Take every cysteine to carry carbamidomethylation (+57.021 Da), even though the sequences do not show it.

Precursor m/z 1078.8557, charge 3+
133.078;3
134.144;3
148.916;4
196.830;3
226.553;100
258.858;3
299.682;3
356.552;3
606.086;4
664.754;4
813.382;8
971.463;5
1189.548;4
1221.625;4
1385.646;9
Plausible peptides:
1. KM[Oxidation]IDTLFNGLAVEQWSPVSMASPYYNEK 55%
2. anything else 45%
Neutral mass: 3233.545 Da
Fragment assignments:
y6 813.382
y8 971.463
y12 1385.646

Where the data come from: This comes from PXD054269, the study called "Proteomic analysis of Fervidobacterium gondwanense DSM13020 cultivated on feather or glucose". The sample analysed here came from Fervidobacterium gondwanense DSM 13020. Digestion: trypsin. Tandem mass spectra were obtained on Orbitrap Exploris 480.